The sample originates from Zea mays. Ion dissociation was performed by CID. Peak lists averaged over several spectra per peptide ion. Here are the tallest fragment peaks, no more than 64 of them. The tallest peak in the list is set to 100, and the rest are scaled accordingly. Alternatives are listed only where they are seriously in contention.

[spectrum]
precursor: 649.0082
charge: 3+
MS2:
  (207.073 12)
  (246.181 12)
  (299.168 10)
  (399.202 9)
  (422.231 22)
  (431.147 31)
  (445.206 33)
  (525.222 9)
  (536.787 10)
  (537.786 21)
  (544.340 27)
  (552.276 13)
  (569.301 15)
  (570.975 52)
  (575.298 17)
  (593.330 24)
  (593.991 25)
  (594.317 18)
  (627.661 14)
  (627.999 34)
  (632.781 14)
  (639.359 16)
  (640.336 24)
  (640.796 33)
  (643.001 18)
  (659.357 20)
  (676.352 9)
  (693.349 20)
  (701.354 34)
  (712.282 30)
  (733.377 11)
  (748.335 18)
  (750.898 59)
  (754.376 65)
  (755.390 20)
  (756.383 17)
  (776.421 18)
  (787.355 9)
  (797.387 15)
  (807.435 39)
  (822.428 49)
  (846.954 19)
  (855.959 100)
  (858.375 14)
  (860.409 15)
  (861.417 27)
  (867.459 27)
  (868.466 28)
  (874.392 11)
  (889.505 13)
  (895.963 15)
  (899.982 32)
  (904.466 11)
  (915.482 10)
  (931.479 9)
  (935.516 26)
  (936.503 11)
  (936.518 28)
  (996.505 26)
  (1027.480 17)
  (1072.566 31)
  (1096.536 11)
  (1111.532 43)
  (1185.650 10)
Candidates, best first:
* M(+15.99)SPLVSELHLYDIANVK - secure
Molecular formula: C87H141N21O27S
Explained intensity: 40%
Backbone bonds with an ion: 10 of 16
Residues the ladder does not order: M1-S2, V5-E7, I13-N15, V16-K17
Annotation:
m/z 246.18: y2
m/z 299.17: int(IAN)
m/z 445.21: b4
m/z 536.79: y9 2+
m/z 544.34: y5
m/z 570.98: y15 3+
m/z 593.33: y10 2+
m/z 627.66: p-CH4SO 3+
m/z 639.36: int(PLVSEL)
m/z 643.00: p-H2O 3+
m/z 659.36: y6
m/z 750.90: y13 2+
m/z 807.44: y14 2+
m/z 822.43: y7
m/z 846.95: y15-H2O 2+
m/z 855.96: y15 2+
m/z 935.52: y8
m/z 936.52: y8 M+1
m/z 1072.57: y9
m/z 1185.65: y10